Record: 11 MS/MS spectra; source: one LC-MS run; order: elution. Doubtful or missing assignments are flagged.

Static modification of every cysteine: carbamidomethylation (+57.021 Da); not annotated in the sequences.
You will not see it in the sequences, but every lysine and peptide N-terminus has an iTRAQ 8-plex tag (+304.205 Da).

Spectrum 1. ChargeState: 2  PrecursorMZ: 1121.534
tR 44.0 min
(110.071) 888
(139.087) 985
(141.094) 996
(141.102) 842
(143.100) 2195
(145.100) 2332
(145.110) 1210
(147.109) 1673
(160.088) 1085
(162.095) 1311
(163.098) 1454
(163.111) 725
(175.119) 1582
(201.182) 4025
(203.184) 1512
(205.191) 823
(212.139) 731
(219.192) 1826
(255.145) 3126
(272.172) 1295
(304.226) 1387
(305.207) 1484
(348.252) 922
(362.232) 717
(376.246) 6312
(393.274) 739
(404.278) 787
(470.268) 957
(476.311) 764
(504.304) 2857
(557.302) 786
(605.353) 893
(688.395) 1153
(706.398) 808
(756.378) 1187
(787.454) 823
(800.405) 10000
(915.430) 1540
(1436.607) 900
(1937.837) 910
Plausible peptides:
  AQTTVTCMEN[Deamidated]GWSPTPR with an M+1 precursor (strong)
PTMs: deamidation on N10
Formula: C87[13C]7H149N26[15N]O32S2
Source protein: Complement factor H (CFH, P08603)
Annotation: y1 175.119, y2-NH3 255.145, y2 272.172, a1 348.252, b1 376.246, y4 470.268, a2 476.311, b2 504.304, y5 557.302, b3 605.353, b4-H2O 688.395, b4 706.398, b5-H2O 787.454, y7 800.405, y8 915.430, y12 1436.607

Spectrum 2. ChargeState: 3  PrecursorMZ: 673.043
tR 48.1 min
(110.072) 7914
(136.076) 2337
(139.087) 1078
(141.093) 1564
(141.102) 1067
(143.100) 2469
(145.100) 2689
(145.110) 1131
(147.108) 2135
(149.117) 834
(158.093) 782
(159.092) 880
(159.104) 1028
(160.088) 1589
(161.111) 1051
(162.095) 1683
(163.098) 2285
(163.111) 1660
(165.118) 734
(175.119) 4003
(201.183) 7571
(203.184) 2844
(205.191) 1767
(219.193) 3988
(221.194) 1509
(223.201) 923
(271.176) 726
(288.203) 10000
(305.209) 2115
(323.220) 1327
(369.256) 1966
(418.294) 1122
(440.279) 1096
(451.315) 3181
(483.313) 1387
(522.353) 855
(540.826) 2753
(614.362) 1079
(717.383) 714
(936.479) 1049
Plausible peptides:
  KLDDFVETGDIR with an M+1 precursor (very strong)
PTMs: only the fixed ones
Formula: C75[13C]14H146N22[15N]2O28
Source protein: Lysosome membrane protein 2 (SCARB2, Q14108)
Annotation: y1-NH3 158.093, y1 175.119, y2-NH3 271.176, y2 288.203, b1 2+ 369.256, b3 2+ 483.313, b4 2+ 540.826, b5 2+ 614.362, y8 936.479

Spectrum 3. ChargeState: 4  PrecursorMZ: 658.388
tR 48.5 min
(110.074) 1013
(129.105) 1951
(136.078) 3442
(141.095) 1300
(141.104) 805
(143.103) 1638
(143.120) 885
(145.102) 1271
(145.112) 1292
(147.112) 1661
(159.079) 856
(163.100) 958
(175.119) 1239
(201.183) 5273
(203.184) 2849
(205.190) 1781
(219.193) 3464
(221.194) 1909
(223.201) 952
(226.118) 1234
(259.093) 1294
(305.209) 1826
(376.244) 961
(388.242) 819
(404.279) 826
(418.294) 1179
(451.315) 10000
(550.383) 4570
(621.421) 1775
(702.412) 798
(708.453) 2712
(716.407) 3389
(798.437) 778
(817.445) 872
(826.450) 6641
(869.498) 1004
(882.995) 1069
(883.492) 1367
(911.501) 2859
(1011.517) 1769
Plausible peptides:
  TTLTGLRPGTEYGIGVSAVK with an M+2 precursor (strong)
PTMs: only the fixed ones
Formula: C103[13C]14H198N30[15N]2O35
Source protein: Tenascin (TNC, P24821)
Annotation: imm(Y) 136.078, y1 451.315, y2 550.383, y3 621.421, y4 708.453, b11 2+ 716.407, b13-H2O 2+ 817.445, b13 2+ 826.450, y14 2+ 869.498, b14 2+ 882.995, b14 2+ M+1 883.492, b15 2+ 911.501

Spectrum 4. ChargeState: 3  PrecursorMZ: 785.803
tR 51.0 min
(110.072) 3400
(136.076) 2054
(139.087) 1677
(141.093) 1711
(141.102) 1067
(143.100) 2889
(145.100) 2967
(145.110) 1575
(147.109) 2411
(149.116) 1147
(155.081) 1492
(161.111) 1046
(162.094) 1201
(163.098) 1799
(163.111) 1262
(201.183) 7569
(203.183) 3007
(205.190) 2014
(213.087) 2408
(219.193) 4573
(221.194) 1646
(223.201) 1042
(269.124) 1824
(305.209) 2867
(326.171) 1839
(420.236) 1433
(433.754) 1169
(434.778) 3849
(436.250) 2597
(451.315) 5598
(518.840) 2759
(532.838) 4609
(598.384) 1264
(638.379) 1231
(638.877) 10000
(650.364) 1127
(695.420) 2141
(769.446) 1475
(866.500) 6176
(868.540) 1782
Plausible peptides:
  MKPVPDLVPGNFK with an M+1 precursor (very strong)
PTMs: only the fixed ones
Formula: C88[13C]21H180N25[15N]3O26S
Source protein: Fibrinogen alpha chain (FGA, P02671)
Annotation: PGN internal 269.124, whole tag 305.209, PDL internal 326.171, y5 2+ 433.754, b2 2+ 434.778, b1 436.250, y1 451.315, b4 2+ 532.838, y2 598.384, b6 2+ 638.877, b7 2+ 695.420, y4 769.446, y5 866.500, b2 868.540

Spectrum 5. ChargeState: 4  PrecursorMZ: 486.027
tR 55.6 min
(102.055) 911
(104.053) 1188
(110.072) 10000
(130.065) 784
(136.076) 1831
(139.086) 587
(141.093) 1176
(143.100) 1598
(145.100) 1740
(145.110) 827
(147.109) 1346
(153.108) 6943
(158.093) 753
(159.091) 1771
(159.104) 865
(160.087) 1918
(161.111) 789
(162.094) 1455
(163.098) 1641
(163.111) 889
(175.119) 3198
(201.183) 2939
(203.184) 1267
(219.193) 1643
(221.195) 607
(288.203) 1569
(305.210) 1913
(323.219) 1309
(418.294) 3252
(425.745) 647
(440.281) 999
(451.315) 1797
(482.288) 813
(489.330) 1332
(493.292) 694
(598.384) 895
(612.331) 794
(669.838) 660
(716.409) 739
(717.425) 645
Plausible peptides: unassigned

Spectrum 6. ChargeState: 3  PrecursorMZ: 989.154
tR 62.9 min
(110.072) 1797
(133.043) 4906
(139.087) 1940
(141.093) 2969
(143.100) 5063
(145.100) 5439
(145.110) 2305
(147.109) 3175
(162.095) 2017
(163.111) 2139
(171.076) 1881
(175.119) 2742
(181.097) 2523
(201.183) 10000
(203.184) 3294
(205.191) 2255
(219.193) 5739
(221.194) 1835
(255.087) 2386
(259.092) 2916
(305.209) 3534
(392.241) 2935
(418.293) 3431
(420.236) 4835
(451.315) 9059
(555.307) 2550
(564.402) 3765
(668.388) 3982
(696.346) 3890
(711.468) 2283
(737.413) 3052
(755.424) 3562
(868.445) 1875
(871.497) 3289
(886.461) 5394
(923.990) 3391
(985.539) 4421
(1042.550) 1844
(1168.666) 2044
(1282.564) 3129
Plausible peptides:
  SYLSMVGSCCTSASPTVCFLK with an M+2 precursor (very strong)
PTMs: only the fixed ones
Formula: C113[13C]14H207N31[15N]2O39S4
Source protein: Vitamin D-binding protein (GC, P02774)
Annotation: imm(C(cam)) 133.043, whole tag 305.209, b1 392.241, y1 451.315, b2 555.307, y2 564.402, b3 668.388, y3 711.468, b4-H2O 737.413, b4 755.424, b5-H2O 868.445, y4 871.497, b5 886.461, b6 985.539, b7 1042.550, y7 1168.666

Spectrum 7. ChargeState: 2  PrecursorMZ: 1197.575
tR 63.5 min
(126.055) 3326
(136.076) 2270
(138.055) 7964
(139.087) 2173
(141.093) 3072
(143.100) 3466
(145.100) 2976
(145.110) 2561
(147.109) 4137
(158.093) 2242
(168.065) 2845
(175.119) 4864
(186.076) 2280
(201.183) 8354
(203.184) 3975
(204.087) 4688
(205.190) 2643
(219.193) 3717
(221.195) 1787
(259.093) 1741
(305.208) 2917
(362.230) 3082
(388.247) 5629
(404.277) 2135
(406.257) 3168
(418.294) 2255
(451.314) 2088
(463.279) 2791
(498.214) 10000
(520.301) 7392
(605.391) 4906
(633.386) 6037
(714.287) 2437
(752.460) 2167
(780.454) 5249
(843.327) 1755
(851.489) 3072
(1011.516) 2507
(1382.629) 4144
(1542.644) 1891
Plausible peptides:
  TGGLFACPLSLEETDCYR with an M+1 precursor (very strong)
PTMs: only the fixed ones
Formula: C96[13C]7H161N26[15N]O34S2
Source protein: Integrin alpha-7 (ITGA7, Q13683)
Annotation: imm(Y) 136.076, y1-NH3 158.093, y1 175.119, EE internal 259.093, b1 406.257, b2 463.279, y3 498.214, b3 520.301, a4 605.391, b4 633.386, y5 714.287, a5 752.460, b5 780.454, y6 843.327, b6 851.489, b7 1011.516, y11 1382.629, y12 1542.644

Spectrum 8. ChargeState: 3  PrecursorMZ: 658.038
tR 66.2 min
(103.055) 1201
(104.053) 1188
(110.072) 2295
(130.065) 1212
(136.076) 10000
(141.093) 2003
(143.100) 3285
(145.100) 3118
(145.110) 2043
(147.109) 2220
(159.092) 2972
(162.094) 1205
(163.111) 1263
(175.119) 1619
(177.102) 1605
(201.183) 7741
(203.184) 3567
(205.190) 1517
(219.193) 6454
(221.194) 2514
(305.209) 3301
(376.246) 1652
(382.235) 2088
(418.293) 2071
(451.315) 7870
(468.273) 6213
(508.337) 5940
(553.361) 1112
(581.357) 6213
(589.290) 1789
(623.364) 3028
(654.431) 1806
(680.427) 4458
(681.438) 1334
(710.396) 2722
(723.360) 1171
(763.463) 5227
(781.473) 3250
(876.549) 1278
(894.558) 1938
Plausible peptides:
  YLVTLYGFSDGK with an M+1 precursor (very strong)
PTMs: only the fixed ones
Formula: C79[13C]14H143N19[15N]2O25
Source protein: Tenascin-X (TNXB, P22105)
Annotation: imm(Y) 136.076, whole tag 305.209, y1 451.315, b1 468.273, y2 508.337, a2 553.361, b2 581.357, y3 623.364, b3 680.427, y4 710.396, b4-H2O 763.463, b4 781.473, b5-H2O 876.549, b5 894.558

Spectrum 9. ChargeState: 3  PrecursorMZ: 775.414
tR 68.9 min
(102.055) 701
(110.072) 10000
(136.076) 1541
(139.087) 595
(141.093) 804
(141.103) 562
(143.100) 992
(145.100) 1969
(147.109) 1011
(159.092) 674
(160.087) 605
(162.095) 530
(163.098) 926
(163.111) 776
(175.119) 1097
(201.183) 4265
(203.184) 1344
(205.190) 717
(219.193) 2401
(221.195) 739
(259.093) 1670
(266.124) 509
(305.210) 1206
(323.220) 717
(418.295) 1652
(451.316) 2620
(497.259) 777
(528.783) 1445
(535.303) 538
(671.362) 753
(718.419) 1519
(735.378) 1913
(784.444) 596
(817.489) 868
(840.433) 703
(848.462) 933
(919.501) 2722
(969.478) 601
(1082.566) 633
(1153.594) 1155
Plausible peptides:
  TEAEIAHIALETLEGHQR with an M+2 precursor (very strong)
PTMs: only the fixed ones
Formula: C93[13C]7H164N29[15N]O33
Source protein: Flotillin-1 (FLOT1, O75955)
Annotation: imm(E) 102.055, imm(H) 110.072, y1 175.119, HQ internal 266.124, whole tag 305.210, y4 497.259, b7 2+ 528.783, b2 535.303, b4 735.378, y7 840.433, b5 848.462, b6 919.501, y8 969.478, y9 1082.566, y10 1153.594

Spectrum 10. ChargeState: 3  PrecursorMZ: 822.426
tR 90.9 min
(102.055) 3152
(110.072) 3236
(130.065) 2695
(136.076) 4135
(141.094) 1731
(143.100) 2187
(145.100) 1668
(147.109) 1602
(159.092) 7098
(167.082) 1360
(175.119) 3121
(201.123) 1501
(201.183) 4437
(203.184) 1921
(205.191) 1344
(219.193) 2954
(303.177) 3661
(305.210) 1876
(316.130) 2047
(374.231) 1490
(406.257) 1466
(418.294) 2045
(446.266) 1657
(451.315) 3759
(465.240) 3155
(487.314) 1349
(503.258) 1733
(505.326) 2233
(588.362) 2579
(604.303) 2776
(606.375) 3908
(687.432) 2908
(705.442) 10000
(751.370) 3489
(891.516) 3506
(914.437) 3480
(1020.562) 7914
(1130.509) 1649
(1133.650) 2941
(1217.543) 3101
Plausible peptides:
  TVTVWELISSEYFTAEQR with an M+2 precursor (very strong)
PTMs: only the fixed ones
Formula: C105[13C]7H171N26[15N]O35
Source protein: Plectin (PLEC, Q15149)
Annotation: imm(E) 102.055, imm(Y) 136.076, imm(W) 159.092, y1 175.119, VT internal 201.123, y2 303.177, whole tag 305.210, WE internal 316.130, b1 406.257, b2-H2O 487.314, y4 503.258, b2 505.326, b3-H2O 588.362, y5 604.303, b3 606.375, b4-H2O 687.432, b4 705.442, y6 751.370, b5 891.516, y7 914.437, b6 1020.562, y9 1130.509, b7 1133.650, y10 1217.543

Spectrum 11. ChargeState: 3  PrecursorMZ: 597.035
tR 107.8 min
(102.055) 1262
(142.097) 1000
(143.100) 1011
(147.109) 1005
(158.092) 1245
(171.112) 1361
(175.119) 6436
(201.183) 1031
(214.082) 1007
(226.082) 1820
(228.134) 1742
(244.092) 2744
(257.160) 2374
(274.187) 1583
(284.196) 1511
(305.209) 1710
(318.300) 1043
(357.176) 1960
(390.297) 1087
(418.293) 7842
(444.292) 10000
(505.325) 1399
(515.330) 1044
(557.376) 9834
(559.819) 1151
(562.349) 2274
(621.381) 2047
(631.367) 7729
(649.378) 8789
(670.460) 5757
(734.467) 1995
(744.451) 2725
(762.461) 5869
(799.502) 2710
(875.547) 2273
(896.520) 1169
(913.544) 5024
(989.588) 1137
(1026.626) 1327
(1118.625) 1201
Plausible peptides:
  ISGSILNELIGLVR with an M+1 precursor (very strong)
PTMs: only the fixed ones
Formula: C73[13C]7H142N21[15N]O23
Source protein: Cullin-associated NEDD8-dissociated protein 1 (CAND1, Q86VP6)
Annotation: imm(E) 102.055, y1-NH3 158.092, IG internal 171.112, y1 175.119, NE-H2O internal 226.082, LN internal 228.134, NE internal 244.092, y2-NH3 257.160, y2 274.187, LIG internal 284.196, whole tag 305.209, LNE internal 357.176, a1 390.297, b1 418.293, y4 444.292, b2 505.325, y5 557.376, b3 562.349, a4 621.381, b4-H2O 631.367, b4 649.378, y6 670.460, a5 734.467, b5-H2O 744.451, b5 762.461, y7 799.502, b6 875.547, y8-NH3 896.520, y8 913.544, b7 989.588, y9 1026.626, b8 1118.625

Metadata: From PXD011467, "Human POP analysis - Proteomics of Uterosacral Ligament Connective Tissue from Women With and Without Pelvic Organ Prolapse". This one is from Homo sapiens. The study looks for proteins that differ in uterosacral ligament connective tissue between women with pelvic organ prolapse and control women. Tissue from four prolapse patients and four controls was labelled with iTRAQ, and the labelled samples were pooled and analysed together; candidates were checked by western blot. Sample details: material: uterosacral ligament connective tissue. Proteins were proteolysed with trypsin. Instrument of acquisition: Q Exactive.